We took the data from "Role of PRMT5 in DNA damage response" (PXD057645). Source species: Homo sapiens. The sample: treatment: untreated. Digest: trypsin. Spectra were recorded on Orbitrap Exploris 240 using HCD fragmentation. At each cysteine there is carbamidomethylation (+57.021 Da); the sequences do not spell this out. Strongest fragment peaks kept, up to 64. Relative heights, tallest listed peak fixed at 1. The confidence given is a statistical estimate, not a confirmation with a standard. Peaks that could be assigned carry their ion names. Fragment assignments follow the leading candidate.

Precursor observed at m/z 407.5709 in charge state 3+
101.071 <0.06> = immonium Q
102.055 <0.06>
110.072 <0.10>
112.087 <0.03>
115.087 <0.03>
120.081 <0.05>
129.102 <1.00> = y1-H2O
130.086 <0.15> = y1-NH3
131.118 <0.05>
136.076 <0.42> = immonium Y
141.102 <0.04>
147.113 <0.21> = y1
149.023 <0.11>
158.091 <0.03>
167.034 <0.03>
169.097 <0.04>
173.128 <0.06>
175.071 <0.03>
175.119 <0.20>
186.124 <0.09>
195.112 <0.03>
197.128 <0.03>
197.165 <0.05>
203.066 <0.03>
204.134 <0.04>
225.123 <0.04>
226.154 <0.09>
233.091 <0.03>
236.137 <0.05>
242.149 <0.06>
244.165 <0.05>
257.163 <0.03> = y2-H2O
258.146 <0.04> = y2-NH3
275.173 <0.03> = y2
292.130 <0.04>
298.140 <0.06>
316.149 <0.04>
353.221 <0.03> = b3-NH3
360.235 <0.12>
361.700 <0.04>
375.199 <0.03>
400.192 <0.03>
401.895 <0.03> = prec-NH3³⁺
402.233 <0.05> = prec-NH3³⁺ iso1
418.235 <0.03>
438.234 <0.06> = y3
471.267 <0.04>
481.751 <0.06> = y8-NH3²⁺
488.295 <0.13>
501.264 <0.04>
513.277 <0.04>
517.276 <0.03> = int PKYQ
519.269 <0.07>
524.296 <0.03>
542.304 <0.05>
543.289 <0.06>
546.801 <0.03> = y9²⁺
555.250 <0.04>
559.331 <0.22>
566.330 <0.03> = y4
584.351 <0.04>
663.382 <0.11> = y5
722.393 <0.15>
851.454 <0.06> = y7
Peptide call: KLQSTPKYQK
Certainty: 0.99
Other candidates: none close
Modifications: none
Elemental formula: C55H93N15O16
Theoretical neutral mass: 1219.6925 Da
Mass error: -1.3 ppm
Explained intensity: 47%
Bond coverage: 7 of 9
Taxon: Homo sapiens
Precursor neutral mass: 1219.691 Da
Order not fixed by the main ion series: L2-Q3, S4-T5